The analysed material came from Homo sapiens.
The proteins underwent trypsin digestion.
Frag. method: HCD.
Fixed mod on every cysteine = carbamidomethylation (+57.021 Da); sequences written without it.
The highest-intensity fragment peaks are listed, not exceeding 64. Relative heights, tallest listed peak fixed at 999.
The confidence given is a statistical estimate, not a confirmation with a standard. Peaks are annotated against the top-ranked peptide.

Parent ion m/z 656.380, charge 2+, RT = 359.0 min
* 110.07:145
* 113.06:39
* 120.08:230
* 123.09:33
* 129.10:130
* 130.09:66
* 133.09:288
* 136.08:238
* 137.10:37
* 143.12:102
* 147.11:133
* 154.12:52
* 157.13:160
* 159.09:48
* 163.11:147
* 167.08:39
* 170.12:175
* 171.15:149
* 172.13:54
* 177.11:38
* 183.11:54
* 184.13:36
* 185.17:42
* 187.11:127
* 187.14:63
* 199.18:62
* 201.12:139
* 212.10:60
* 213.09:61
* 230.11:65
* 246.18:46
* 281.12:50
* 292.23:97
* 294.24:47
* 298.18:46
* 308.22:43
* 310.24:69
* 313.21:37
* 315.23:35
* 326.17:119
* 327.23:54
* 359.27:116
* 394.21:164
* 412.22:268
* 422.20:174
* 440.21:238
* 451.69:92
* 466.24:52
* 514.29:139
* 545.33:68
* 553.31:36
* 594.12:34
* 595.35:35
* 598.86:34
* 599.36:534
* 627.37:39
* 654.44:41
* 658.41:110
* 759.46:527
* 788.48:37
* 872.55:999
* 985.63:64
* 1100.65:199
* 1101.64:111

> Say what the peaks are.
129.10 is y1-H2O | 130.09 is y1-NH3 | 147.11 is y1 | 212.10 is b3 | 213.09 is int PN(+0.98) | 246.18 is y2 | 326.17 is int PN(+0.98)I | 359.27 is y3 | 412.22 is a5 | 422.20 is b5-H2O | 440.21 is b5 | 545.33 is y5 | 599.36 is y11++ | 658.41 is y6 | 759.46 is y7 | 872.55 is y8 | 985.63 is y9 | 1100.65 is y10

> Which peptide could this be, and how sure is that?
GGPN(+0.98)IITLADIVK (confidence 99%)